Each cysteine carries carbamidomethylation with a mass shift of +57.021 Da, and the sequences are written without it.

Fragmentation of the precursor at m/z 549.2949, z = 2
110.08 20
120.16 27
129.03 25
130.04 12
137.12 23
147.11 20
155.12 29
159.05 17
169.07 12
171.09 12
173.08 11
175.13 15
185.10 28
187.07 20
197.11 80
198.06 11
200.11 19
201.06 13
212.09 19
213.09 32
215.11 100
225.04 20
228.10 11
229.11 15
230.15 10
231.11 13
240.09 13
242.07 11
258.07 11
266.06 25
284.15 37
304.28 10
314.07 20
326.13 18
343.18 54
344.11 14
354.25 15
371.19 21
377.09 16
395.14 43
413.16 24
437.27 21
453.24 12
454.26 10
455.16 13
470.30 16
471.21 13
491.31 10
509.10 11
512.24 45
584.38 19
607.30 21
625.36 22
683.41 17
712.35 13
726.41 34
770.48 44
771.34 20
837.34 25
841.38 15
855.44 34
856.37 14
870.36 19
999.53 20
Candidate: no peptide assigned
Observed mass: 1096.575 Da

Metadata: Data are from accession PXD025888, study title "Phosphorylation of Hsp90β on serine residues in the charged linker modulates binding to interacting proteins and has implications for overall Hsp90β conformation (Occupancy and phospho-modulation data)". The material is from Homo sapiens. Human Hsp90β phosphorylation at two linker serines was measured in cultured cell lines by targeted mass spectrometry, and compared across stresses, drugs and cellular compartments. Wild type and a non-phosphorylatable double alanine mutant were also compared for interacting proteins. Note that the instrument was Orbitrap Fusion.